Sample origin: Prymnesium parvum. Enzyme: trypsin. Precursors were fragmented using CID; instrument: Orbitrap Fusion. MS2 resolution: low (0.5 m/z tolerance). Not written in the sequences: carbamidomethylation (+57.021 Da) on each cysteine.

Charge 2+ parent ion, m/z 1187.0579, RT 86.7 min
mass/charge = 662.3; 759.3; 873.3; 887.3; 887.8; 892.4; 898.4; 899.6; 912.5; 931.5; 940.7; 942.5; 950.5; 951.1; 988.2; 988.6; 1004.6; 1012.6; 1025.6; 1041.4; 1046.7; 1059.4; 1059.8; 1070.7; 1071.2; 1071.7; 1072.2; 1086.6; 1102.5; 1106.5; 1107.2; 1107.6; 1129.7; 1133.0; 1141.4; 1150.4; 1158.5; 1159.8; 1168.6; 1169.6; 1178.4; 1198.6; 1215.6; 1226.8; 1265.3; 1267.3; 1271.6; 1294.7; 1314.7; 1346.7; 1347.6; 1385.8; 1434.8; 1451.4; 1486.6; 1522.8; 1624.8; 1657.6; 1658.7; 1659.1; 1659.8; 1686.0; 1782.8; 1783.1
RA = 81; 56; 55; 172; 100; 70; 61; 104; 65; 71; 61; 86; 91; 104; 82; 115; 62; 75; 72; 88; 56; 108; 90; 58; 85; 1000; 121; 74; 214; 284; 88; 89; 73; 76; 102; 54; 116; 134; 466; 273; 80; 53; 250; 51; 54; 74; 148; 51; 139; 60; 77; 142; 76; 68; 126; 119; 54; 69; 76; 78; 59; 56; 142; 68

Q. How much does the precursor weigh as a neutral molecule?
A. 2372.101 Da = 2 × (m/z − 1.00728).

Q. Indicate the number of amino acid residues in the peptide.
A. 22 residues long.

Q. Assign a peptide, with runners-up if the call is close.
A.
#1 CGGSTQPYHAVINTPGAGWMIR: very high

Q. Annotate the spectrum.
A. y5 = 662.3; y8 = 887.3; b9 = 988.2; y9 = 988.6; b10-18 = 1041.4; b10 = 1059.4; y10 = 1102.5; y21(2+) = 1107.2; b11-17 = 1141.4; b11 = 1158.5; y11-17 = 1198.6; y11 = 1215.6; b12 = 1271.6; y12 = 1314.7; y13 = 1385.8; b14 = 1486.6; y14 = 1522.8; y15 = 1686.0; y16 = 1782.8

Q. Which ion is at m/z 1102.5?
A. m/z: 1102.5 | Ion: y10 | Description: the last 10 residues (NTPGAGWMIR), charge 1+